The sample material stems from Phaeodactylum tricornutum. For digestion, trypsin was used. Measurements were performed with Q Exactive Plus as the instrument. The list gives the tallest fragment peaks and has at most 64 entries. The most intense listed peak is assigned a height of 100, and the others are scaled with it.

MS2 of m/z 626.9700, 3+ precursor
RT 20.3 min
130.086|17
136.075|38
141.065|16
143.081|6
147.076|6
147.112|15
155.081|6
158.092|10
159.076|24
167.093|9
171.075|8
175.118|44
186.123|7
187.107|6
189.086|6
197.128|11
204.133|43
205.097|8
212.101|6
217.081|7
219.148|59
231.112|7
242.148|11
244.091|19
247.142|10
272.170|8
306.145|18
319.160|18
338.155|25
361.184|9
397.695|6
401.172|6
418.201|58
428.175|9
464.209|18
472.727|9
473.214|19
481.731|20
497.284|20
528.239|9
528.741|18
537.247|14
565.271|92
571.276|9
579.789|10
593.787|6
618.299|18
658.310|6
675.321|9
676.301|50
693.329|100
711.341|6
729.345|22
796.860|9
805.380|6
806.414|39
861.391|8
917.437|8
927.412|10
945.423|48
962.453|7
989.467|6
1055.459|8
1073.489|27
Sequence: EKRAEDTDQIQFGGER, confident, 99%
Molecular formula: C77H123N25O30 | Monoisotopic mass: 1877.8868 Da | Precursor mass error: +0.7 ppm | Explained intensity: 57% | Bond coverage: 8 of 15 | Protein match: Uncharacterized protein (PHATRDRAFT_49871, B7GC50) | Residues: 38-53 | Protein's organism: Phaeodactylum tricornutum | Stretches of unproven order: E1-D6, T7-D8, G14-E15
Fragment assignments:
130.086|17 unknown
136.075|38 unknown
141.065|16 unknown
143.081|6 unknown
147.076|6 unknown
147.112|15 unknown
155.081|6 unknown
158.092|10 y1-NH3
159.076|24 unknown
167.093|9 unknown
171.075|8 unknown
175.118|44 y1
186.123|7 unknown
187.107|6 unknown
189.086|6 internal DT-CO
197.128|11 unknown
204.133|43 unknown
205.097|8 internal FG
212.101|6 unknown
217.081|7 internal DT
219.148|59 unknown
231.112|7 unknown
242.148|11 internal QI
244.091|19 internal DQ
247.142|10 unknown
272.170|8 unknown
306.145|18 unknown
319.160|18 unknown
338.155|25 unknown
361.184|9 y3
397.695|6 unknown
401.172|6 y4-NH3
418.201|58 y4
428.175|9 unknown
464.209|18 b8-H2O++
472.727|9 unknown
473.214|19 b8++
481.731|20 unknown
497.284|20 unknown
528.239|9 b9-H2O++
528.741|18 b9-NH3++
537.247|14 b9++
565.271|92 y5
571.276|9 unknown
579.789|10 unknown
593.787|6 b10++
618.299|18 unknown
658.310|6 unknown
675.321|9 y6-H2O
676.301|50 y6-NH3
693.329|100 y6
711.341|6 b6-H2O
729.345|22 b6
796.860|9 unknown
805.380|6 unknown
806.414|39 y7
861.391|8 unknown
917.437|8 y8-NH3
927.412|10 b8-H2O
945.423|48 b8
962.453|7 unknown
989.467|6 unknown
1055.459|8 b9-H2O
1073.489|27 b9